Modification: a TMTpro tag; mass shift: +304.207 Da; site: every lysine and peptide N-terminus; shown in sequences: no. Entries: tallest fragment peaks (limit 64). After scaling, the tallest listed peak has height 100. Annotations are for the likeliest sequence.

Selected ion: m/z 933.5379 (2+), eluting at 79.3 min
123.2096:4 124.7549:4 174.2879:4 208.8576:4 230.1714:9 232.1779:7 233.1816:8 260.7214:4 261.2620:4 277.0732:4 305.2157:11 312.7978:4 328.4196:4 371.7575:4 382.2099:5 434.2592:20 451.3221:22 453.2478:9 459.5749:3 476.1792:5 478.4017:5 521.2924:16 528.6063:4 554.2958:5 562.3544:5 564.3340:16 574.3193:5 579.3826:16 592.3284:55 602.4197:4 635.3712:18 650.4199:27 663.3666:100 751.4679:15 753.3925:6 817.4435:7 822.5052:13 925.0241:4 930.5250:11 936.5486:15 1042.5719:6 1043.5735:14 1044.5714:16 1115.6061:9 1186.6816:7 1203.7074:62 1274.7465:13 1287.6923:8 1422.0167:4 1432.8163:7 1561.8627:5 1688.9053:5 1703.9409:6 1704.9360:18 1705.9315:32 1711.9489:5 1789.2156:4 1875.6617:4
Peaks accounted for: y1 +K = 451.32 | y2 +Q = 579.38 | y3 +A = 650.42 | y4 +T = 751.47 | y5 +A = 822.51 | y6 +N = 936.55 | y9 +PGL = 1203.71 | y10 +A = 1274.75 | y12 +SA = 1432.82 | b1 +E = 434.26 | b2 +S = 521.29 | b3 +A = 592.33 | b4 +A = 663.37 | b6 +PG = 817.44 | b7 +L = 930.53 | b8 +N = 1044.57 | b9 +A = 1115.61 | b11 +TA = 1287.69 | y2-NH3 = 562.35 | y9-NH3 = 1186.68 | b3-H2O = 574.32 | a3 = 564.33 | a4 = 635.37 | p-NH3(2+) = 925.02 | internal PGLN = 382.21 | internal PGLNA = 453.25 | internal PGLNAT = 554.30 | whole tag = 305.22
Shortlist:
- ESAAPGLNATAQK (confidence 99%)
Mods: only the fixed ones; Chemical formula: C68[13C]14H138N18[15N]4O26; Monoisotopic mass: 1865.0504 Da; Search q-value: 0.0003; Order not shown by the fragments: P5-G6

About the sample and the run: In terms of species, the sample is from Mus musculus. Cleaved with trypsin. The spectra come from Orbitrap Exploris 480, and fragmentation was by HCD.